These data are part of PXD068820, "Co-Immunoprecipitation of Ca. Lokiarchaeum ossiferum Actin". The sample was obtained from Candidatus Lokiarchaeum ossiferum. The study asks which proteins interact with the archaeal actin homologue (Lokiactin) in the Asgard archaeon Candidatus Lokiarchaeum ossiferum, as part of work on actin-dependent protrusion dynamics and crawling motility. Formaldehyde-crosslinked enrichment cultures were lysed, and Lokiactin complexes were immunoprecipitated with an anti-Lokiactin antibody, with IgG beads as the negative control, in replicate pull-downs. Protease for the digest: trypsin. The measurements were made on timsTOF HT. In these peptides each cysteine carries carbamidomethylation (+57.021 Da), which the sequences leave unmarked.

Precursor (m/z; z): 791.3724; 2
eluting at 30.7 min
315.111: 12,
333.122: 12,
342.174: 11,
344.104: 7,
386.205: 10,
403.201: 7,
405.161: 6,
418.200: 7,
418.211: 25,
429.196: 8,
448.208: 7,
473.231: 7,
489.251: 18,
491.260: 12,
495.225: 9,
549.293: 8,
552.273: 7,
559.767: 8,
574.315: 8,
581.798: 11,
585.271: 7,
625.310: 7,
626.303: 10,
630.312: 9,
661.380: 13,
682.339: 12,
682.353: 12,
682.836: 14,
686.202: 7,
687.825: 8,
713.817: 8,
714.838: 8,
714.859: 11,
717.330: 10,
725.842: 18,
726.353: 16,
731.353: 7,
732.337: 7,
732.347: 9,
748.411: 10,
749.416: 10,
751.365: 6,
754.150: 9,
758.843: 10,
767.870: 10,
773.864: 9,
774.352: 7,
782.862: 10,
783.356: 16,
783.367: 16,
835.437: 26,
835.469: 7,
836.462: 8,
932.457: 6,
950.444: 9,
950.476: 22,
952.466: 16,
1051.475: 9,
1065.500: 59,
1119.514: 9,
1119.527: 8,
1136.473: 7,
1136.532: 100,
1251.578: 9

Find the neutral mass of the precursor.
The calculation (m/z − 1.00728) × 2 returns 1580.730 Da.

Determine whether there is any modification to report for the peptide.
No, there is none to report.

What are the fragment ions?
y6 (661.380), y7 (748.411), y8 (835.437), y8++ (418.211), y9 (950.444), y10 (1065.500), y11 (1136.532), y12++ (625.310), y13++ (682.339), y14++ (725.842), b3 (333.122), y9-H2O (932.457), y11-NH3 (1119.514), y11-H2O++ (559.767), y14-NH3++ (717.330), b3-H2O (315.111), precursor-NH3++ (782.862), internal SNLA (386.205), y13++ isotope (682.836), precursor-NH3++ isotope (783.367)

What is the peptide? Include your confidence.
1. MSNLADDSSPFNKGV: almost certain

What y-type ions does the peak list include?
y6, y7, y8, y9, y10, y11, y12, y13 and y14.